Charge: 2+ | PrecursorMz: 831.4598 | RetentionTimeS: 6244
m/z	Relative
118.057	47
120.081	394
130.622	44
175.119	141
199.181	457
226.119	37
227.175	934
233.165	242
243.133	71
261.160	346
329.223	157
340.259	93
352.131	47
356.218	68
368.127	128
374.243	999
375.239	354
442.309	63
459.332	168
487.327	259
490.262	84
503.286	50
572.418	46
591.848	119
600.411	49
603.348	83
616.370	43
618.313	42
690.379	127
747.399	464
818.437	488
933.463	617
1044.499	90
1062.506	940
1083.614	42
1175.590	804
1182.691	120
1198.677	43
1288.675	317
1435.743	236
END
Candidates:
  LLFLLEDAGSLDSLR (confidence 99%)
PTMs: none
Calculated mass: 1660.9036 Da
Mass error: +0.9 ppm
Taxon: Paracoccus denitrificans
Measured neutral mass: 1660.905 Da
Order not shown by the fragments: S13-L14
What each peak is: b3 = 374.243 | y10 = 1062.506 | b2 = 227.175 | y11 = 1175.590 | y9 = 933.463 | y8 = 818.437 | y7 = 747.399 | a2 = 199.181 | imm F = 120.081 | y3 = 375.239 | int. LF = 261.160 | y12 = 1288.675 | b4 = 487.327 | int. LF-CO = 233.165 | y13 = 1435.743 | a4 = 459.332 | y1 = 175.119 | y6 = 690.379 | y10-H2O = 1044.499 | y4 = 490.262 | y5 = 603.348 | int. LE = 243.133 | int. LLE = 356.218 | int. FLLE = 503.286 | b5 = 600.411 | a5 = 572.418

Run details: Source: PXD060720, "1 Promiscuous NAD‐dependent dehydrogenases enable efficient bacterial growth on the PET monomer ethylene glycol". Sample from Paracoccus denitrificans SD1. The study asks which enzymes let Paracoccus denitrificans grow on the PET monomer ethylene glycol. Label-free whole-cell proteomics compared cells grown on ethylene glycol with cells grown on glyoxylate, and also profiled laboratory-evolved strains grown on ethylene glycol. Digestion of the proteins employed trypsin. MS/MS on Orbitrap Exploris 480, fragmentation by HCD.